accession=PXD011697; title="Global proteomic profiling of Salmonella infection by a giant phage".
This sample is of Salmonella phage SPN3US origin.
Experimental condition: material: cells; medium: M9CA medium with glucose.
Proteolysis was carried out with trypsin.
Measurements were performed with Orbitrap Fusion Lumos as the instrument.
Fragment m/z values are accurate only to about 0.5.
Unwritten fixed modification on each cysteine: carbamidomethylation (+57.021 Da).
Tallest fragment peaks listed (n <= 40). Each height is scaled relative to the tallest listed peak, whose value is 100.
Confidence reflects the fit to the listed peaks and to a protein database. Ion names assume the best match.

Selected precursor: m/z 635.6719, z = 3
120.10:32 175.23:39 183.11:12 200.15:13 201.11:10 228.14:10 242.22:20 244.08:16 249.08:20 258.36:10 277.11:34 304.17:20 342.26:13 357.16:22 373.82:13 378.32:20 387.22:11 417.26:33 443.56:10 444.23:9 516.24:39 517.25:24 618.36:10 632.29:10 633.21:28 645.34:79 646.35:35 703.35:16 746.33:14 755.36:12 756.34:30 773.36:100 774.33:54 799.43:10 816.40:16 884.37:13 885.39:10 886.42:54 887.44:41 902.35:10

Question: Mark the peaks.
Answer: y1 +R at 175.23 | y2 +E at 304.17 | y3 +L at 417.26 | y4 +V at 516.24 | y5 +E at 645.34 | y6 +Q at 773.36 | y6^2+ at 387.22 | y7 +I at 886.42 | b2 +FE at 277.11 | b5 +INE at 633.21 | b6 +L at 746.33 | b6^2+ at 373.82 | y6-H2O at 755.36 | y6-NH3 at 756.34 | b7-NH3 at 816.40 | a2 at 249.08 | imm(F) at 120.10 | y5 iso1 at 646.35 | y6 iso1 at 774.33

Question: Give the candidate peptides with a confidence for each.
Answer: FEINELSSVIQEVLER [confident, 99%]